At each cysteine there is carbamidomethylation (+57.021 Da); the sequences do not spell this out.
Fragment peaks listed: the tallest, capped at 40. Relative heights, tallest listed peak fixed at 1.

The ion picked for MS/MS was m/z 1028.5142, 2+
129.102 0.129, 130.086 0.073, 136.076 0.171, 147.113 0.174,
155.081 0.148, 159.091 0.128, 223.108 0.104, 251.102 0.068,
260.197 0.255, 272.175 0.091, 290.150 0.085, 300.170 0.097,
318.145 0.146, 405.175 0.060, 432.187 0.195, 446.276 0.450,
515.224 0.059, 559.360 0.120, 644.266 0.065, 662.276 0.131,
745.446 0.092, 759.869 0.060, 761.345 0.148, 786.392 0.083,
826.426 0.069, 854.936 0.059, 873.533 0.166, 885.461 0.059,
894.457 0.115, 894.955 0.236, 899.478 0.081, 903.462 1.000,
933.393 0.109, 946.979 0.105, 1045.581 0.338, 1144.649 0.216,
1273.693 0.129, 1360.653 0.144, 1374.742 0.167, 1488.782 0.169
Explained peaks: 147.113 [y1] | 260.197 [y2] | 446.276 [y3] | 559.360 [y4] | 873.533 [y6] | 1045.581 [y8] | 1144.649 [y9] | 1273.693 [y10] | 1374.742 [y11] | 1488.782 [y12] | 826.426 [y13++] | 854.936 [y14++] | 903.462 [y15++] | 946.979 [y16++] | 251.102 [b2] | 405.175 [b4] | 129.102 [y1-H2O] | 130.086 [y1-NH3] | 894.457 [y15-H2O++] | 894.955 [y15-NH3++] | 223.108 [a2] | 155.081 [int PG] | 272.175 [int WI-CO] | 300.170 [int WI] | 318.145 [int PGY] | 432.187 [int PGYN] | 662.276 [int PGYNTE] | 136.076 [imm(Y)] | 159.091 [imm(W)]
Peptide call: YSPGYNTEVGDKWIWLK
Conf.: confident
Could also be: nothing close
PTMs: none; Elemental formula: C98H138N22O27; Precursor error: +1.8 ppm; Bonds covered: 14 of 16; From protein: NADH dehydrogenase [ubiquinone] 1 alpha subcomplex subunit 10, mitochondrial (NDUFA10, O95299); Protein's organism: Homo sapiens

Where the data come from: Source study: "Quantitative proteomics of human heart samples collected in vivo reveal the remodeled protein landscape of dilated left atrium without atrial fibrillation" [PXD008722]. The sample is from Homo sapiens. Recorded for this sample: material: right atrium biopsy; clinical group: mitral valve regurgitation; fraction: 5. The protease here was trypsin. Spectra were acquired by HCD fragmentation; the instrument was Q Exactive.